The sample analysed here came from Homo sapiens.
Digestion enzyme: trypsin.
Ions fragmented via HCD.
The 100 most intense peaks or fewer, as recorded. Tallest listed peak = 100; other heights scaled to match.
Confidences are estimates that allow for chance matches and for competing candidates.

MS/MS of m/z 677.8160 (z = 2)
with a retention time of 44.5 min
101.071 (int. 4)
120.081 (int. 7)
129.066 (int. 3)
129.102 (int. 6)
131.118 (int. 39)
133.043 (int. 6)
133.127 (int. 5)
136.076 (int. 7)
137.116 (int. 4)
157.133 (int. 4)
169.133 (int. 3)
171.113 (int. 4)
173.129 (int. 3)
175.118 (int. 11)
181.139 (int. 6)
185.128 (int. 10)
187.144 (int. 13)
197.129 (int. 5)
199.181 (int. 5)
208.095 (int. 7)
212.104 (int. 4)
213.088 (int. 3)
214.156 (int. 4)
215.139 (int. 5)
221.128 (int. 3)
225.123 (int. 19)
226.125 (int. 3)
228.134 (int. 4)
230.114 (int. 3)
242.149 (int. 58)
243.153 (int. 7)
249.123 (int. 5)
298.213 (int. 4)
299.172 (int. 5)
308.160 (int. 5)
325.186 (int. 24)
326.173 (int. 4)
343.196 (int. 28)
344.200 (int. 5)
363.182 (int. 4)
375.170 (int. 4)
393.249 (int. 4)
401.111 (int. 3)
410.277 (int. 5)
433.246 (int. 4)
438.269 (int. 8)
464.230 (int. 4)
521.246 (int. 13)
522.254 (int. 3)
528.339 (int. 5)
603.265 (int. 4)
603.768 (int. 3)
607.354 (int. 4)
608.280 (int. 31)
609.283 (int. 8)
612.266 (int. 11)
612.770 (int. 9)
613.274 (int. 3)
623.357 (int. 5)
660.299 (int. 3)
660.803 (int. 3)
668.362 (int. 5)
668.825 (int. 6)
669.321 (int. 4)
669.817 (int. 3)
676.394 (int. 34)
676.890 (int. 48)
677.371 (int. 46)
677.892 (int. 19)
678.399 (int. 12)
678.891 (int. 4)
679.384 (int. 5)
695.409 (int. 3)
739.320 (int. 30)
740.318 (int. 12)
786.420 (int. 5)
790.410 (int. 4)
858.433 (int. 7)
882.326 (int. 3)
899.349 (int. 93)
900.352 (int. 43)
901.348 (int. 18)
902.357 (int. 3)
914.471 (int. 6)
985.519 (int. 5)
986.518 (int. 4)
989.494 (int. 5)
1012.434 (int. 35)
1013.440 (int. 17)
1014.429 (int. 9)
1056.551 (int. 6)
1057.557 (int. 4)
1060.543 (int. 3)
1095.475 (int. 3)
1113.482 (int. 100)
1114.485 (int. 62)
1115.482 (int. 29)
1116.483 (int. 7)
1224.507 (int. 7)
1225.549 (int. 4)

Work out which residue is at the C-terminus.
R, arginine.

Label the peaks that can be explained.
y1 (175.118), y3 (363.182), y4 (464.230), y5 (521.246), y6 (608.280), y7 (739.320), y8 (899.349), y9 (1012.434), y10 (1113.482), b2 (242.149), b3 (343.196), y8-NH3 (882.326), y10-H2O (1095.475), y11-NH3 (1224.507), y11-H2O 2+ (612.266), b2-NH3 (225.123), b3-H2O (325.186), b3-NH3 (326.173), b4-H2O (438.269), a2 (214.156), int TI-CO (187.144), int TI-H2O (197.129), int QT-H2O (212.104), int TI (215.139), int QT (230.114), int TIC[Carbamidomethyl] (375.170), imm(Q) (101.071), imm(C(cam)) (133.043), b2-NH3 isotope (226.125), b2 isotope (243.153), b3 isotope (344.200), y5 isotope (522.254), y6 isotope (609.283), y11-H2O 2+ isotope (612.770), y11-H2O 2+ 2nd isotope (613.274), y7 isotope (740.318), y8 isotope (900.352), y8 2nd isotope (901.348), y8 3rd isotope (902.357), y9 isotope (1013.440), y10 isotope (1114.485), y10 2nd isotope (1115.482), y10 3rd isotope (1116.483)

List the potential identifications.
LQTIC[Carbamidomethyl]MSGTGMR
ID confidence: very strong

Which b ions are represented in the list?
b2 and b3.

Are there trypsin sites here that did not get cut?
No.

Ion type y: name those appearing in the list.
y1, y3, y4, y5, y6, y7, y8, y9 and y10.

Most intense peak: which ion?
The peak at m/z 1113.482 is the ion y10, which here means the last 10 residues (TICMSGTGMR), charge 1+.